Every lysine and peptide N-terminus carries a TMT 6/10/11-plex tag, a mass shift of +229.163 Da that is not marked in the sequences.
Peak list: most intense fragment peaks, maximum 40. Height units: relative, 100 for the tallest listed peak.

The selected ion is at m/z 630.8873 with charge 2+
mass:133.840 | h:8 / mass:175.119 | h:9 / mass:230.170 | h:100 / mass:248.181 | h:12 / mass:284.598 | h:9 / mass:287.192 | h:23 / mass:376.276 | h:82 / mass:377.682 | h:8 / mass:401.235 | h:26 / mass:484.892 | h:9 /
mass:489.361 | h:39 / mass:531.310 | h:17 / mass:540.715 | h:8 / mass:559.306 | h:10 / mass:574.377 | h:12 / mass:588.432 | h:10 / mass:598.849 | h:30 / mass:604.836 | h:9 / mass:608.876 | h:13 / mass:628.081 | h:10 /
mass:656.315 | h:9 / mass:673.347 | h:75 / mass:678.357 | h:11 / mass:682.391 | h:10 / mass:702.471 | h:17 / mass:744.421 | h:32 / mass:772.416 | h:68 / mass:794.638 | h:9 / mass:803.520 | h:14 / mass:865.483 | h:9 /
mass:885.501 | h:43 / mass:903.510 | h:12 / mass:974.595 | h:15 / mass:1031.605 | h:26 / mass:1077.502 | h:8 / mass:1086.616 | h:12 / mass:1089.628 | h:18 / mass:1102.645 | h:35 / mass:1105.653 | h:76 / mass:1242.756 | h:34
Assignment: GNGTNVIK (very high)
Mods: only the fixed ones | Formula: C49[13C]8H99N13[15N]2O16 | Calculated mass: 1259.7603 Da | Share of listed intensity explained: 58% | Bonds covered: 7 of 7 | Measured neutral mass: 1259.760 Da | Order not fixed by the main ion series: none
What each peak is:
mass:133.840 | h:8 | ion:? / mass:175.119 | h:9 | ion:? / mass:230.170 | h:100 | ion:intact tag / mass:248.181 | h:12 | ion:? / mass:284.598 | h:9 | ion:? / mass:287.192 | h:23 | ion:b1 / mass:376.276 | h:82 | ion:y1 / mass:377.682 | h:8 | ion:? / mass:401.235 | h:26 | ion:b2 / mass:484.892 | h:9 | ion:? /
mass:489.361 | h:39 | ion:y2 / mass:531.310 | h:17 | ion:a4 / mass:540.715 | h:8 | ion:? / mass:559.306 | h:10 | ion:b4 / mass:574.377 | h:12 | ion:? / mass:588.432 | h:10 | ion:y3 / mass:598.849 | h:30 | ion:? / mass:604.836 | h:9 | ion:? / mass:608.876 | h:13 | ion:? / mass:628.081 | h:10 | ion:? /
mass:656.315 | h:9 | ion:b5-NH3 / mass:673.347 | h:75 | ion:b5 / mass:678.357 | h:11 | ion:? / mass:682.391 | h:10 | ion:? / mass:702.471 | h:17 | ion:y4 / mass:744.421 | h:32 | ion:a6 / mass:772.416 | h:68 | ion:b6 / mass:794.638 | h:9 | ion:? / mass:803.520 | h:14 | ion:y5 / mass:865.483 | h:9 | ion:? /
mass:885.501 | h:43 | ion:b7 / mass:903.510 | h:12 | ion:? / mass:974.595 | h:15 | ion:? / mass:1031.605 | h:26 | ion:? / mass:1077.502 | h:8 | ion:? / mass:1086.616 | h:12 | ion:? / mass:1089.628 | h:18 | ion:? / mass:1102.645 | h:35 | ion:? / mass:1105.653 | h:76 | ion:? / mass:1242.756 | h:34 | ion:?

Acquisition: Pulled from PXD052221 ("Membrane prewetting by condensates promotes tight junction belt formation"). Sample species: Canis lupus familiaris. Conditions of this sample: strain: MDCK-II. The proteins were cleaved with trypsin. Acquired on Orbitrap Fusion Lumos.